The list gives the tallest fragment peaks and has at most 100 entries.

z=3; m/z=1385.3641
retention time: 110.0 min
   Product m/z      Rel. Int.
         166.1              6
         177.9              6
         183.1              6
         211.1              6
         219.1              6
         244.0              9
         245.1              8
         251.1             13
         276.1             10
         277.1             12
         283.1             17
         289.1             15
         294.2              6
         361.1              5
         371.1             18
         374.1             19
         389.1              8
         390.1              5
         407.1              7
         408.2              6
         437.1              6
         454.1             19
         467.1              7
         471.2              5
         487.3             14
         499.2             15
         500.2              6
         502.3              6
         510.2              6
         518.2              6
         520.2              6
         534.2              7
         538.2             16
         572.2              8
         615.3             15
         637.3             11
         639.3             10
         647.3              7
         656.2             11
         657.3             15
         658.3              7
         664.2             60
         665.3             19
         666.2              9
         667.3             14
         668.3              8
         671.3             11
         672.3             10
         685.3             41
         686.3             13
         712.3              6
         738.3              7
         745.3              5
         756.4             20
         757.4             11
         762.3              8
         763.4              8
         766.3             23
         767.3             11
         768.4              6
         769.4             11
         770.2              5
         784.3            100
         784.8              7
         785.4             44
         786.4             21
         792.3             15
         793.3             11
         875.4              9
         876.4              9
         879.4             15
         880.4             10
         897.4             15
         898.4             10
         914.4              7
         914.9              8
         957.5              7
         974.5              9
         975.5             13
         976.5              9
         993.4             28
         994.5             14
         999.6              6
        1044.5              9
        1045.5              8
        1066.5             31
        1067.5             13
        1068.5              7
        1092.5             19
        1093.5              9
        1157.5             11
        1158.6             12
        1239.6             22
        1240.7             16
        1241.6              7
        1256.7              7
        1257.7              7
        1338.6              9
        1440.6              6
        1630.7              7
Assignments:
mz,ion
166.1,y1
294.2,y2
454.1,y3
664.2,y5
792.3,y6
879.4,y7
993.4,y8
1092.5,y9
1239.6,y10
1338.6,y11
251.1,b2
467.1,b4
538.2,b5
685.3,b6
784.3,b7
1066.5,b10
914.9,b16++
276.1,y2-H2O
277.1,y2-NH3
437.1,y3-NH3
647.3,y5-NH3
975.5,y8-H2O
520.2,b5-H2O
667.3,b6-H2O
766.3,b7-H2O
657.3,a6
665.3,y5 M+1
668.3,b6-H2O M+1
686.3,b6 M+1
767.3,b7-H2O M+1
880.4,y7 M+1
994.5,y8 M+1
1067.5,b10 M+1
1093.5,y9 M+1
1240.7,y10 M+1
Rank 1: LHTDAFVPGQPFELQFLVLENEYQVFVNSKPIC[Carbamidomethyl]QF (confidence 0.99)
Formula: C195H285N45O54S | Error: +1.1 ppm | Measured neutral mass: 4153.070 Da | Order not fixed by the main ion series: L1-H2, T3-D4, P8-Q10, P11-F16, L17-Q24, P31-I32

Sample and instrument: Enzyme: trypsin. Fragmented by HCD. Fragments were measured at unit resolution, so match them within 0.5 m/z.